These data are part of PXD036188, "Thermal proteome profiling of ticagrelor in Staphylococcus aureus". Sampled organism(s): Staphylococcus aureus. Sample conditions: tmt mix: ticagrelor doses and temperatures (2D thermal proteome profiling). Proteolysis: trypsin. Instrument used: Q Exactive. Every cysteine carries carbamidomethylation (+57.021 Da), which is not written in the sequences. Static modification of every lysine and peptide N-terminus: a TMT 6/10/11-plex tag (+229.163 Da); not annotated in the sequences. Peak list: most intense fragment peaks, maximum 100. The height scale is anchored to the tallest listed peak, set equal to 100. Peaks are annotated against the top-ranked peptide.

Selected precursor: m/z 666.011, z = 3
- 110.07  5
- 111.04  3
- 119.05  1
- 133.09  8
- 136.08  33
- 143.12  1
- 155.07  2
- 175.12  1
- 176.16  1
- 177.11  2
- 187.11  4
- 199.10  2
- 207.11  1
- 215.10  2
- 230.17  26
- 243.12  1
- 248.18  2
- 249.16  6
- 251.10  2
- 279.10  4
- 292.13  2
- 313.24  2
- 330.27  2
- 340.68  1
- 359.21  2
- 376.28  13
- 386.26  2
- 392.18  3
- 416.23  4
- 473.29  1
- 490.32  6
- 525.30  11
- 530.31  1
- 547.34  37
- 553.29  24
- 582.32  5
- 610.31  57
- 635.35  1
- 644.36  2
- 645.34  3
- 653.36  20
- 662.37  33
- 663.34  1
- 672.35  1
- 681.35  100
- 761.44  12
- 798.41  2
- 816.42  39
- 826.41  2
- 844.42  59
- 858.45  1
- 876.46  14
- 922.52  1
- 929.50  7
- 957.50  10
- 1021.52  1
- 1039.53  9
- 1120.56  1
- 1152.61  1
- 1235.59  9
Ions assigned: 110.07 = imm(H), 136.08 = imm(Y), 187.11 = internal DV-CO, 215.10 = internal DV, 230.17 = intact tag, 251.10 = internal YD-CO, 279.10 = internal YD, 292.13 = internal GAY, 359.21 = b1, 376.28 = y1, 392.18 = internal LYD, 416.23 = b2, 473.29 = y2-NH3, 490.32 = y2, 525.30 = a3, 530.31 = y3-NH3, 547.34 = y3, 553.29 = b3, 582.32 = a4, 610.31 = b4, 644.36 = y4-H2O, 645.34 = y4-NH3, 653.36 = a5, 662.37 = y4, 663.34 = b5-H2O, 681.35 = b5, 761.44 = y5, 816.42 = a6, 826.41 = b6-H2O, 844.42 = b6, 858.45 = y6-H2O, 876.46 = y6, 929.50 = a7, 957.50 = b7, 1021.52 = y7-H2O, 1039.53 = y7, 1120.56 = b8, 1152.61 = y8, 1235.59 = b9
Candidate peptides:
1. EGHGAYLYDVDGNK, 99%
Modified residues: only the fixed ones | Calculated monoisotopic mass: 1995.0104 Da | Species: Staphylococcus aureus | Precursor neutral mass: 1995.011 Da